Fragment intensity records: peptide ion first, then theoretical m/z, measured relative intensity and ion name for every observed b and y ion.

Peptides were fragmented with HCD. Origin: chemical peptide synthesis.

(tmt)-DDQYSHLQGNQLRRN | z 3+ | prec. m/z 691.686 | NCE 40
133.061(0.06) [y1]
289.162(0.10) [y2]
345.197(0.28) [b1]
429.239(0.04) [y7(2+)]
460.224(0.81) [b2]
488.222(0.51) [b6(2+)]
544.764(0.15) [b7(2+)]
549.810(0.04) [y9(2+)]
588.283(0.67) [b3]
608.793(0.15) [b8(2+)]
618.339(0.03) [y10(2+)]
637.304(0.04) [b9(2+)]
694.326(0.07) [b10(2+)]
743.387(0.04) [y12(2+)]
751.346(0.49) [b4]
758.355(0.07) [b11(2+)]
807.416(0.22) [y13(2+)]
814.897(0.03) [b12(2+)]
838.378(1.00) [b5]
864.930(0.12) [y14(2+)]
892.948(0.08) [b13(2+)]
975.437(0.11) [b6]
985.529(0.07) [y8]
1088.521(0.04) [b7]

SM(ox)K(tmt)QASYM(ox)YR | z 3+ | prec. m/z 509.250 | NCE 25
175.119(0.08) [y1]
235.075(0.24) [b2]
296.670(0.36) [b3(2+)]
338.182(0.05) [y2]
360.699(0.41) [b4(2+)]
368.160(0.05) [y5(2+)]
396.218(0.42) [b5(2+)]
439.734(0.08) [b6(2+)]
485.218(0.07) [y3]
592.333(0.21) [b3]
646.337(0.88) [y8(2+)]
648.281(0.24) [y4]
735.313(1.00) [y5]
806.350(0.52) [y6]
934.409(0.15) [y7]

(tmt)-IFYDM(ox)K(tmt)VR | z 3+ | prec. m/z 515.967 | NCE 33
175.119(0.69) [y1]
274.187(0.02) [y2]
316.226(0.10) [y3(2+)]
343.254(0.31) [b1]
389.744(0.76) [y4(2+)]
490.323(0.36) [b2]
602.323(0.12) [y7(2+)]
636.857(0.26) [b6(2+)]
653.386(0.14) [b3]
686.391(0.14) [b7(2+)]
768.413(1.00) [b4]

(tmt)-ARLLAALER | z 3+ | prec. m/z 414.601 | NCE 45
175.119(1.00) [y1]
229.158(0.34) [b2(2+)]
285.700(0.06) [b3(2+)]
301.207(0.25) [b1]
304.162(0.11) [y2]
342.242(0.11) [b4(2+)]
377.760(0.17) [b5(2+)]
413.279(0.13) [b6(2+)]
417.246(0.12) [y3]
457.308(0.03) [b2]
488.283(0.20) [y4]
559.320(0.30) [y5]
570.393(0.03) [b3]
672.404(0.14) [y6]
683.477(0.04) [b4]
754.514(0.12) [b5]
785.488(0.07) [y7]
825.551(0.04) [b6]

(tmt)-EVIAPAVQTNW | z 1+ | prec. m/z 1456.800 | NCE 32
319.140(0.02) [y2]
359.213(0.20) [b1]
420.188(0.02) [y3]
458.281(0.40) [b2]
548.246(0.02) [y4]
571.365(0.66) [b3]
642.402(1.00) [b4]
647.315(0.01) [y5]
739.455(0.07) [b5]
810.492(0.36) [b6]
815.405(0.15) [y7]
886.442(0.06) [y8]
909.561(0.31) [b7]
1037.619(0.17) [b8]
1138.667(0.05) [b9]
1252.710(0.07) [b10]

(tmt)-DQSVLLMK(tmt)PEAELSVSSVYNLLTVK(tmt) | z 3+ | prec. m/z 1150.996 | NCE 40
345.197(0.52) [b1]
376.276(0.93) [y1]
473.256(0.27) [b2]
475.344(0.43) [y2]
560.288(0.43) [b3]
576.392(0.76) [y3]
659.356(0.63) [b4]
687.415(1.00) [b8(2+)]
689.476(0.45) [y4]
772.440(0.70) [b5]
800.463(0.42) [b10(2+)]
802.560(0.16) [y5]
835.981(0.24) [b11(2+)]
885.524(0.57) [b6]
900.503(0.58) [b12(2+)]
916.603(0.21) [y6]
957.045(0.28) [b13(2+)]
1000.561(0.30) [b14(2+)]
1016.565(0.26) [b7]
1050.095(0.13) [b15(2+)]
1079.666(0.23) [y7]
1093.611(0.10) [b16(2+)]
1137.127(0.11) [b17(2+)]
1186.661(0.05) [b18(2+)]
1265.767(0.07) [y9]
1325.214(0.07) [b20(2+)]
1352.799(0.10) [y10]
1373.823(0.16) [b8]
1451.867(0.04) [y11]
1538.899(0.04) [y12]

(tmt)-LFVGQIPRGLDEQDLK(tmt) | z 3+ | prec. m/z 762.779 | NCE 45
343.254(1.00) [b1]
376.276(0.64) [y1]
489.360(0.72) [y2]
490.323(0.84) [b2]
545.303(0.04) [y7(2+)]
570.858(0.03) [b8(2+)]
589.391(0.40) [b3]
604.387(0.15) [y3]
646.413(0.46) [b4]
700.391(0.03) [y10(2+)]
713.424(0.15) [b11(2+)]
732.445(0.11) [y4]
774.471(0.78) [b5]
849.473(0.03) [y13(2+)]
861.488(0.15) [y5]
887.555(0.20) [b6]
899.488(0.08) [b14(2+)]
972.541(0.03) [y15(2+)]
976.515(0.08) [y6]
1146.620(0.07) [y8]
1197.731(0.08) [b9]
1399.774(0.04) [y10]
1425.842(0.03) [b11]